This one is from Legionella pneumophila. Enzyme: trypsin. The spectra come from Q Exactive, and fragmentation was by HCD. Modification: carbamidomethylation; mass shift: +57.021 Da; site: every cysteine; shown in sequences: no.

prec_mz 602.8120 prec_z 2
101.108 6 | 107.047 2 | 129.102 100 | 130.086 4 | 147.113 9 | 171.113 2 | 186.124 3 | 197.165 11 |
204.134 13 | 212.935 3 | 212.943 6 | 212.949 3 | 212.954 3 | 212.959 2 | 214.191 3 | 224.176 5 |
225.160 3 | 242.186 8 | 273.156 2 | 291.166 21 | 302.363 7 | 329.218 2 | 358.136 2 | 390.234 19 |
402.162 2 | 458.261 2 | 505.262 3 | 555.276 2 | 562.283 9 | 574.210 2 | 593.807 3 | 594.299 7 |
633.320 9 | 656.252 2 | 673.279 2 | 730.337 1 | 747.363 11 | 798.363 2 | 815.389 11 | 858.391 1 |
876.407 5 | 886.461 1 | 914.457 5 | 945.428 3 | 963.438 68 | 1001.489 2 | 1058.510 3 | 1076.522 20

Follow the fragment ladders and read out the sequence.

Precursor m/z = 602.8120, charge = 2+, neutral mass = 1203.609 Da.

y ions: C-terminus first, starting mass water plus a proton (19.018):
y1 147.113: +128.095 = K
y2 204.134: +57.021 = G
y3 291.166: +87.032 = S
y4 390.234: +99.068 = V
y5 505.262: +115.028 = D
y6 562.283: +57.021 = G
y7 633.320: +71.037 = A
y8 747.363: +114.043 = N
y9 876.407: +129.044 = E
y10 963.438: +87.031 = S
y11 1076.522: +113.084 = L/I
Spacing between the final y ion and MH+: 128.09 = K

b series read N-terminus first; origin at a proton (1.007):
b2 242.186: +241.179 = a mass that would fit K + L/I
b3 329.218: +87.032 = S
b4 458.261: +129.043 = E
b(n) 815.389: +357.128 = a stretch of undetermined residues
b(n) 914.457: +99.068 = V
b(n) 1001.489: +87.032 = S
b(n) 1058.510: +57.021 = G
The last b ion falls 128.10 short of MH+ minus water, which corresponds to K

The matching sequence is KISENAGDVSGK, which has a calculated mass of 1203.610 Da. Caveat: nothing in these steps tells L from I.

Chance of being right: 99%
Peak labels: y1 = 147.113, y2 = 204.134, y3 = 291.166, y4 = 390.234, y5 = 505.262, y6 = 562.283, y7 = 633.320, y8 = 747.363, y9 = 876.407, y10 = 963.438, y11 = 1076.522, b2 = 242.186, b3 = 329.218, b4 = 458.261, b8 = 815.389, b9 = 914.457, b10 = 1001.489, b11 = 1058.510, y1-H2O = 129.102, y1-NH3 = 130.086, y2-H2O = 186.124, y3-H2O = 273.156, y8-NH3 = 730.337, y9-H2O = 858.391, y10-H2O = 945.428, b2-H2O = 224.176, b2-NH3 = 225.160, b5-NH3 = 555.276, b8-NH3 = 798.363, a1 = 101.108, a2 = 214.191, a9 = 886.461, precursor-H2O(2+) = 593.807, precursor-NH3(2+) = 594.299, internal NAGD = 358.136, internal SENA = 402.162